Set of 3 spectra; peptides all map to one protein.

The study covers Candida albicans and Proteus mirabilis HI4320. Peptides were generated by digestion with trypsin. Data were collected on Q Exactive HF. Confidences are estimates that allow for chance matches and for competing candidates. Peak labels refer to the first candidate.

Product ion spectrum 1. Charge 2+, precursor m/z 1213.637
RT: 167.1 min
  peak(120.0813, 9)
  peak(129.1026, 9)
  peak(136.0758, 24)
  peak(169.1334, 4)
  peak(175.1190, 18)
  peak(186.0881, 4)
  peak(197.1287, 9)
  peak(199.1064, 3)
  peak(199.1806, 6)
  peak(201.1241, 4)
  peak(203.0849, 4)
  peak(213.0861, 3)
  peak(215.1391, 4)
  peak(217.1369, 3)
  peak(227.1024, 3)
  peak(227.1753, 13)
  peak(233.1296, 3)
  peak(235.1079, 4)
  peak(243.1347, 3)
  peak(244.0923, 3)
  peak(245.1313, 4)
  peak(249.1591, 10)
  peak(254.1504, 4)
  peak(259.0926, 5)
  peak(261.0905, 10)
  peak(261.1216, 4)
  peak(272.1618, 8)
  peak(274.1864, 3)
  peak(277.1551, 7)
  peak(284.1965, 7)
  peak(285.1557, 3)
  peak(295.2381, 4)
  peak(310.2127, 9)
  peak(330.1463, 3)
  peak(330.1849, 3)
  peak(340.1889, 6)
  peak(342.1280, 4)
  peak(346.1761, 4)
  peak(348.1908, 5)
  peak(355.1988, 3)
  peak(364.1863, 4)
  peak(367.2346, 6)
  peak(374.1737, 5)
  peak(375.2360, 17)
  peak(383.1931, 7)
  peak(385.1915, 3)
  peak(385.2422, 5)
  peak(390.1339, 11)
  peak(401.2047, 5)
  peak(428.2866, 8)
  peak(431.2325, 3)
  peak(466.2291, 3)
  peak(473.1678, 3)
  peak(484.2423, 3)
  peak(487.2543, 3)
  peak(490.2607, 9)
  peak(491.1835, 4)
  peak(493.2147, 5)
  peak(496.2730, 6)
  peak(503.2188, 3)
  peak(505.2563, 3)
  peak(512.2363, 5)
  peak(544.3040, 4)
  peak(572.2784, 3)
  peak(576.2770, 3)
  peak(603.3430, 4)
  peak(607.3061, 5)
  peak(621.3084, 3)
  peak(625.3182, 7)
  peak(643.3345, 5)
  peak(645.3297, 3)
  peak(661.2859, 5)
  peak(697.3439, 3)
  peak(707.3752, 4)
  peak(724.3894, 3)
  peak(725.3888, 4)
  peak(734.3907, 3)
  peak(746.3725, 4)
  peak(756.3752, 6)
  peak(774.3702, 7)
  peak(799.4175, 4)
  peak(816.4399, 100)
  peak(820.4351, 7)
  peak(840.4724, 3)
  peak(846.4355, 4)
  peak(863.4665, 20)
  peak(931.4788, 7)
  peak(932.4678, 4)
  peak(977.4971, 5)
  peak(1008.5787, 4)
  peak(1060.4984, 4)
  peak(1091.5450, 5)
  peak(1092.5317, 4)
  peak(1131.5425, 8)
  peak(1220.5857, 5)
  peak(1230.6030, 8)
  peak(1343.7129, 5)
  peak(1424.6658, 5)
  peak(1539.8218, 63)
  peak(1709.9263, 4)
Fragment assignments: y1 (175.1190), y4 (505.2563), y7 (816.4399), y8 (931.4788), y9 (1060.4984), y10 (1131.5425), y11 (1230.6030), y12 (1343.7129), y14 (1539.8218), y16 (1709.9263), b2 (227.1753), b4 (487.2543), b7 (774.3702), y7-NH3 (799.4175), y11-NH3(2+) (607.3061), y20-H2O(2+) (1091.5450), a2 (199.1806), a7 (746.3725), int(TGI-H2O) (254.1504), int(TGI) (272.1618), int(IVA) (284.1965), int(IPV) (310.2127), int(EDP) (342.1280), int(GIPV) (367.2346), int(LME) (374.1737), int(MEE) (390.1339), int(ETGI) (401.2047), int(MEET) (491.1835), int(LMEE) (503.2188)
Likeliest peptide: LLMEETGIPVIVAEDPLTC(cam)VAR [99%]

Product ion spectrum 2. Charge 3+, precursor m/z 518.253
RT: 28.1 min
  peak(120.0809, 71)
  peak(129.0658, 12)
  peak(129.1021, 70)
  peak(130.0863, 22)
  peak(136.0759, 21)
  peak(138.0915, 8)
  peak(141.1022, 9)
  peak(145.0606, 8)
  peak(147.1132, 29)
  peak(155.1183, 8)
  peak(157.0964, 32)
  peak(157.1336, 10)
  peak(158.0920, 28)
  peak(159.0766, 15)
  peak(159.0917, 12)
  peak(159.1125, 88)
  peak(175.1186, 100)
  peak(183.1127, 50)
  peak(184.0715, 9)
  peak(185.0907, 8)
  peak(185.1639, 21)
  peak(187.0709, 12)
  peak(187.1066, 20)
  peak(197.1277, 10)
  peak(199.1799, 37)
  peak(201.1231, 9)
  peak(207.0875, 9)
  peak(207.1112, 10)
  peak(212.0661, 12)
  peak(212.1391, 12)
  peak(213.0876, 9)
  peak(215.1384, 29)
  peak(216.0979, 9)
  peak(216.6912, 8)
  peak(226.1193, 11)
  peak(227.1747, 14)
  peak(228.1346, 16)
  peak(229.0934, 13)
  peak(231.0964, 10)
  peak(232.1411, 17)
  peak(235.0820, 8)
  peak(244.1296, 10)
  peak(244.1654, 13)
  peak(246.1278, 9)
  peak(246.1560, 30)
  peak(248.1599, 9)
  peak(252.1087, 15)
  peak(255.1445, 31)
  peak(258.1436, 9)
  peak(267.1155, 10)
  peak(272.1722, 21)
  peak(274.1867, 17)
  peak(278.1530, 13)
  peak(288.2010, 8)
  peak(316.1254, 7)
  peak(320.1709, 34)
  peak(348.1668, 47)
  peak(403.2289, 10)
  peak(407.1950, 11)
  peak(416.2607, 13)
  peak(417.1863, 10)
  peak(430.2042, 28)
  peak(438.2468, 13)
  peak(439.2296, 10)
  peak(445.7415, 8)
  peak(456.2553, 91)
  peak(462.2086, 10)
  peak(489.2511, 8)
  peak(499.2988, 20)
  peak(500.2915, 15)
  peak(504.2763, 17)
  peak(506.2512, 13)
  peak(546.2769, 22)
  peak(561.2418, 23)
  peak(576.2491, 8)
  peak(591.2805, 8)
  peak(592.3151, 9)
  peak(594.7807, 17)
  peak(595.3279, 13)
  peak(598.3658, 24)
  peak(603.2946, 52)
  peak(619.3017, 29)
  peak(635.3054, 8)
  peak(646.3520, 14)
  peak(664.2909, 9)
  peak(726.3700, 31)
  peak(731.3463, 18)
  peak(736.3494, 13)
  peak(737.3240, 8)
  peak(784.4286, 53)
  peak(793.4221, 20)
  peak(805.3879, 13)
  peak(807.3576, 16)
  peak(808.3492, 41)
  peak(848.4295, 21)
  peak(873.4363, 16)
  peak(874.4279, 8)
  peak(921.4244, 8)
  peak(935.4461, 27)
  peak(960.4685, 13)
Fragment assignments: y1 (175.1186), y2 (272.1722), y4 (456.2553), y7(2+) (445.7415), y8(2+) (489.2511), y9(2+) (546.2769), y10(2+) (603.2946), b3 (348.1668), b4 (462.2086), b5 (576.2491), y1-NH3 (158.0920), y2-NH3 (255.1445), y4-H2O (438.2468), y4-NH3 (439.2296), y5-NH3 (595.3279), y6-NH3 (726.3700), y7-NH3 (873.4363), y8-NH3 (960.4685), y10-NH3(2+) (594.7807), a2 (183.1127), a3 (320.1709), int(NNS) (316.1254), imm. F (120.0809)
Likeliest peptide: (pyro)-QVHNNSFMRPSPR [99%]
Another precursor seems to contribute: SGSWDTVER, charge 2, m/z 518.74; its peaks: b2 (145.0606), y3 (403.2289), y4 (504.2763), y5 (619.3017), y6 (805.3879)

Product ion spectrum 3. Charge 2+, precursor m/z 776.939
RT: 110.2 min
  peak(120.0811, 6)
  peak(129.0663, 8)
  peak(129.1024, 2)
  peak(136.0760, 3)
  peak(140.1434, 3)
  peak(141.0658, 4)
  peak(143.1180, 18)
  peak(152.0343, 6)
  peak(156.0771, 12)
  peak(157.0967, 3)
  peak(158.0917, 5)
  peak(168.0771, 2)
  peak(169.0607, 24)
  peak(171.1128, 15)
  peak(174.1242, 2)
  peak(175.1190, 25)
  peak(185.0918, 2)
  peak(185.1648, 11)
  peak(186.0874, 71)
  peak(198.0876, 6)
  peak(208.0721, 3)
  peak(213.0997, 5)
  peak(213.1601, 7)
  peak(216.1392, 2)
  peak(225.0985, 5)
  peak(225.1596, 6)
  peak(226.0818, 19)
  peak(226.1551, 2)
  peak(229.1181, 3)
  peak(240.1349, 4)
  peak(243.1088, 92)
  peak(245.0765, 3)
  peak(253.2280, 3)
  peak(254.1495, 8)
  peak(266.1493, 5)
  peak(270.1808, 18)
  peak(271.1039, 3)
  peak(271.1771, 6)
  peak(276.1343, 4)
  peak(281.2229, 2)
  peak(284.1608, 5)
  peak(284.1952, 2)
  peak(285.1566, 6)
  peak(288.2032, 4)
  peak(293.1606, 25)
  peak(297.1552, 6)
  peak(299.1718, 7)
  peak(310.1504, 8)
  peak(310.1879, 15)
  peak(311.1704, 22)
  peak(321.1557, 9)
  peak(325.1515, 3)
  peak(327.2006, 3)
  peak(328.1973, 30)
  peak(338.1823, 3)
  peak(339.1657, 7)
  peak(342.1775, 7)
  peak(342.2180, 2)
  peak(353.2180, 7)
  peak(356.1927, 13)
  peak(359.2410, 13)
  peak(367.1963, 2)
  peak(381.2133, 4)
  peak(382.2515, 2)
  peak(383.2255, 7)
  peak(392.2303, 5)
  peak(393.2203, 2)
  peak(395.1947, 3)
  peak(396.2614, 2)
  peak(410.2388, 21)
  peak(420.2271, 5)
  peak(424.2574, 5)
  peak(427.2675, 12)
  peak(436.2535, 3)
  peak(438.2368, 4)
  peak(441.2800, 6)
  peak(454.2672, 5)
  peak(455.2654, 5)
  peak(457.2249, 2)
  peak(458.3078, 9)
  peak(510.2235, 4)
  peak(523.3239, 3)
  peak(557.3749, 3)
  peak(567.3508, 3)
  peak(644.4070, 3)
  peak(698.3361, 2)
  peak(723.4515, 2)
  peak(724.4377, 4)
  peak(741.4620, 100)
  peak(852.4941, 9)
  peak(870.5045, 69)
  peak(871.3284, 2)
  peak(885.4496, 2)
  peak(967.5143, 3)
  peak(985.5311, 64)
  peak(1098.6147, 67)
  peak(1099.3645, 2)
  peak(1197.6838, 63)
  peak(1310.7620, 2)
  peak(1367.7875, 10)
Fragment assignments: y1 (175.1190), y2 (288.2032), y3 (359.2410), y4 (458.3078), y5 (557.3749), y6 (644.4070), y7 (741.4620), y8 (870.5045), y9 (985.5311), y10 (1098.6147), y11 (1197.6838), y12 (1310.7620), y13 (1367.7875), b2 (186.0874), b3 (243.1088), b4 (356.1927), b5 (455.2654), y2-NH3 (271.1771), y4-NH3 (441.2800), y7-H2O (723.4515), y7-NH3 (724.4377), y8-H2O (852.4941), y9-H2O (967.5143), b2-H2O (168.0771), b2-NH3 (169.0607), b3-H2O (225.0985), b3-NH3 (226.0818), b4-H2O (338.1823), b4-NH3 (339.1657), b5-NH3 (438.2368), a2 (158.0917), a4 (328.1973), a5 (427.2675), int(GI-CO) (143.1180), int(PS-CO) (157.0967), int(GI) (171.1128), int(PS) (185.0918), int(IV-CO) (185.1648), int(IV) (213.1601), int(LD) (229.1181), int(DE) (245.0765), int(PSV-H2O) (266.1493), int(GIV) (270.1808), int(PSV) (284.1608), int(VAI) (284.1952), int(QGI) (299.1718), int(PSVVA) (454.2672), int(PSVVAI) (567.3508)
Likeliest peptide: GQGIVLDEPSVVAIR [99%]

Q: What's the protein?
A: Cell shape-determining protein MreB (mreB, B4EX30, Proteus mirabilis).

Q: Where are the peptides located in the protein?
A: GQGIVLDEPSVVAIR (28-42), QVHNNSFMRPSPR (97-109), LLMEETGIPVIVAEDPLTCVAR (306-327).

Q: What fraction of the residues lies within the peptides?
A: A total of 50 of 347 residues (14%).